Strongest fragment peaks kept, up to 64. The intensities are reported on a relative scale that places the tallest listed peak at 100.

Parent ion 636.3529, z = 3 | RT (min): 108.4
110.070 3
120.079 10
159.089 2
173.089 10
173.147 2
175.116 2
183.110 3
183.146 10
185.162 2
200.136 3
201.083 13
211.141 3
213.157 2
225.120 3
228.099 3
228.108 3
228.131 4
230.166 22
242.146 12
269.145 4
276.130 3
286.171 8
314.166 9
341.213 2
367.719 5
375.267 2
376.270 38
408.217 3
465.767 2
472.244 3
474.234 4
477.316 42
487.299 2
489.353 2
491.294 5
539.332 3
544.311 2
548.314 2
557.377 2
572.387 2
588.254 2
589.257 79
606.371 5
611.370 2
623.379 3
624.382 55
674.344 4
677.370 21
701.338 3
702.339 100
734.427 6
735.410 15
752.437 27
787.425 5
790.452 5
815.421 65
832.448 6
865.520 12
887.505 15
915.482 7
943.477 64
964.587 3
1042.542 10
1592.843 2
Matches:
  [+229.1629]-DEDILQVLQFTK[+229.1629]	0.90
PTMs: a TMT 6/10/11-plex tag on the N-terminus and a TMT 6/10/11-plex tag on K12
Elemental formula: C81[13C]8H145N17[15N]2O26
Monoisotopic mass: 1906.0817 Da
Mass error: -23.5 ppm
Cleavages seen: 10 of 11
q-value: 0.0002
Species: Mus musculus
Ions assigned: imm F = 120.08, int VL-CO = 185.16, int QV-CO = 200.14, int VL = 213.16, int QV = 228.13, tag ion = 230.17, int LQ = 242.15, int QF = 276.13, int LQV = 341.21, y4-H2O++ = 367.72, y1 = 376.27, b2 = 474.23, y2 = 477.32, b3 = 589.26, y3-H2O = 606.37, y3 = 624.38, a4 = 674.34, b4 = 702.34, y4-H2O = 734.43, y4-NH3 = 735.41, y4 = 752.44, a5 = 787.43, b5 = 815.42, y5 = 865.52, a6 = 915.48, b6 = 943.48, y6 = 964.59, b7 = 1042.54

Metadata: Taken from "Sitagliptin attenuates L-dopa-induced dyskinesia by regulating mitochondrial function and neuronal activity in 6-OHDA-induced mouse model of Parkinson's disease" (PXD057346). Sample from Mus musculus. The sample: run type: fraction series; material: striatum; mixed conditions: vehicle + L-dopa and sitagliptin + L-dopa; fraction: fraction 05. The proteins underwent trypsin digestion. Instrument: Orbitrap Exploris 240, HCD.